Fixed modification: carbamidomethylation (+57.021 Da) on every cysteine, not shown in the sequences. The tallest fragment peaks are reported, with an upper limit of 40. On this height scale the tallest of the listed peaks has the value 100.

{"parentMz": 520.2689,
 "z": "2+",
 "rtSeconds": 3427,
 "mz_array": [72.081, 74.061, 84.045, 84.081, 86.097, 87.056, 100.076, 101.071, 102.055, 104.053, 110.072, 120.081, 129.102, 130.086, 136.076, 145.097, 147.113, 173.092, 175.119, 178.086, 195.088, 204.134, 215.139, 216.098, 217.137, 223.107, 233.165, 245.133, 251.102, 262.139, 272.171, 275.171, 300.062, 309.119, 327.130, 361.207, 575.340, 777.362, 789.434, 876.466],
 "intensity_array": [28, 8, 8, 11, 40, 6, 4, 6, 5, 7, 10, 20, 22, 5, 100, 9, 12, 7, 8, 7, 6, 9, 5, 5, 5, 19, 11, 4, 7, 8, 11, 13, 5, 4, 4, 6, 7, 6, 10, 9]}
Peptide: YSDVTLVDK
Reliability: 99%
Modified residues: none
Elemental formula: C46H74N10O17
Bonds covered: 6 of 8
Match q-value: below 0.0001
Species: Nematostella vectensis
Order taken from the database: D3-V4, T5-L6
Assigned peaks:
72.081  immonium V
74.061  immonium T
84.081  immonium K-NH3
86.097  immonium L/I
129.102  y1-H2O
130.086  y1-NH3
136.076  immonium Y
147.113  y1
215.139  int TL
223.107  a2
251.102  b2
262.139  y2
361.207  y3
575.340  y5
789.434  y7
876.466  y8

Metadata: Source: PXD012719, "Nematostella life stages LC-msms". The sample was taken from Nematostella vectensis. Protease used: trypsin. MS2 spectra: HCD, acquired on Q Exactive.